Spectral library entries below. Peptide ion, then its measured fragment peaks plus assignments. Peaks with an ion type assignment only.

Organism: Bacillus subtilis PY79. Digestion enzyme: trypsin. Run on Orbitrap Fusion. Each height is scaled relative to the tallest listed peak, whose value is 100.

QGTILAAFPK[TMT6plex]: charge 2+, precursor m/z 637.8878
120.081 / 5 = immonium F, 169.061 / 3 = b2-NH3, 186.088 / 7 = b2, 230.171 / 38 = intact tag, 256.166 / 3 = internal LAA,
269.125 / 19 = b3-H2O, 270.109 / 7 = b3-NH3, 287.136 / 10 = b3, 376.277 / 27 = y1, 382.210 / 6 = b4-H2O,
383.194 / 8 = b4-NH3, 473.330 / 100 = y2, 496.278 / 4 = b5-NH3, 620.399 / 21 = y3, 691.436 / 16 = y4,
762.473 / 22 = y5, 875.557 / 10 = y6
Probability: 99%